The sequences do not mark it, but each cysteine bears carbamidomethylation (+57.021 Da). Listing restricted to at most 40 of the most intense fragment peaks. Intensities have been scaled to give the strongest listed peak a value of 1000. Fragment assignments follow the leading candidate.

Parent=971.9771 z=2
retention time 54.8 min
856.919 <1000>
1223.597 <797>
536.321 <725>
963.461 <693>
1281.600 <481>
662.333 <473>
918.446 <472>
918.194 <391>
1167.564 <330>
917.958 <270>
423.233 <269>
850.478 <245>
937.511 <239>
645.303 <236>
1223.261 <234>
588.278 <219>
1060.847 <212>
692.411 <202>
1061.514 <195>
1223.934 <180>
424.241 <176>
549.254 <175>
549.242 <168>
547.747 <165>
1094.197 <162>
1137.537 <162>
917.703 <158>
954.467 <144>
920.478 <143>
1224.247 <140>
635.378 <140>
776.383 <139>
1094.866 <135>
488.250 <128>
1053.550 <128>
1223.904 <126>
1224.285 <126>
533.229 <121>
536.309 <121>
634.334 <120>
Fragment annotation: 423.23 (y(3) +FTR), 536.32 (y(4) +L), 635.38 (y(5) +V), 692.41 (y(6) +G), 850.48 (y(8) +GT), 937.51 (y(9) +S), 1167.56 (y(11) +DD), 1281.60 (y(12) +N), 856.92 (y(16)++), 549.25 (b(5)), 662.33 (b(6) +L), 776.38 (b(7) +N), 920.48 (y(9)-NH3), 645.30 (b(6)-NH3), 634.33 (a(6)), 963.46 (parent-NH3++)
What it could be:
1. MVFGNLNDDSGTGVLFTR, high
Elemental formula: C84H131N23O28S
Explained intensity: 52%
Backbone bonds with an ion: 10 of 17
Source protein: pyruvate, phosphate dikinase (NEF87_001511, A0ABY6HRP1)
Position in protein: 246-263

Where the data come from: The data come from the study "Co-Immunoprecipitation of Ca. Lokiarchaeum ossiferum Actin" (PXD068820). Source species: Candidatus Lokiarchaeum ossiferum. The sample: material: formaldehyde-crosslinked cell lysate; treatment: anti-Lokiactin antibody pull-down; extract: immunoprecipitation, on-bead digest. The peptides result from digestion with trypsin. Measurements were performed with timsTOF HT as the instrument.